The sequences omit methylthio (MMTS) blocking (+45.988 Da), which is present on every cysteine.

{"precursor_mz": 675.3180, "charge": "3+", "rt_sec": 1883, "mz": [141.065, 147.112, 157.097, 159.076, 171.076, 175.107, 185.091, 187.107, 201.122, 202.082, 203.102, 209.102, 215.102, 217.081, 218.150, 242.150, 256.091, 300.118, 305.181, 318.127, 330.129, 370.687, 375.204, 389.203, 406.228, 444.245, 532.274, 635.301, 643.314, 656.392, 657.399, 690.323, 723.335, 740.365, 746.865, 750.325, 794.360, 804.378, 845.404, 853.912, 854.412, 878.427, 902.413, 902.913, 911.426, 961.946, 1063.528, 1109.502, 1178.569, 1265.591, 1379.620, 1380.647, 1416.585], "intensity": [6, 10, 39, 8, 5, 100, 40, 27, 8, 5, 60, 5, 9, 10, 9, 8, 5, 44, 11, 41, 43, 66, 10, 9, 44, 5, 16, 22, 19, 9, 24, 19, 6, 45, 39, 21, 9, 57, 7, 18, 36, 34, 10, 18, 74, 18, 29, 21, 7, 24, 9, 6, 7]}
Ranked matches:
1) TTDVDLNSDGKKDNDTSAK (secure, 99%)
Modified residues: none
Calculated mass: 2022.9342 Da
Residues whose order the peaks leave open: G10-K11, N14-D15
Annotation: 141.065 internal SA-H2O, 147.112 y1, 159.076 internal SA, 175.107 a2, 185.091 b2-H2O, 187.107 internal DV-CO, 201.122 y2-NH3, 202.082 internal NS, 203.102 b2, 215.102 internal DV, 217.081 internal TD, 218.150 y2, 300.118 b3-H2O, 305.181 y3, 318.127 b3, 330.129 internal DVD, 389.203 y4-NH3, 406.228 y4, 532.274 y10 2+, 635.301 y6, 690.323 y13 2+, 746.865 y14 2+, 750.325 y7, 804.378 y15 2+, 845.404 y16-NH3 2+, 853.912 y16 2+, 854.412 y16 2+ isotope, 878.427 y8, 902.413 y17-H2O 2+, 902.913 y17-NH3 2+, 911.426 y17 2+, 961.946 y18 2+, 1063.528 y10, 1178.569 y11, 1265.591 y12, 1379.620 y13

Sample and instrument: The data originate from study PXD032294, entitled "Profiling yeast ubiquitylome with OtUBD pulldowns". Sample: Saccharomyces cerevisiae. Sample conditions: material: whole cell lysate, affinity pulldown eluate; medium: YPD; time: mid-exponential phase. The proteins underwent trypsin digestion. Instrument of acquisition: Q Exactive.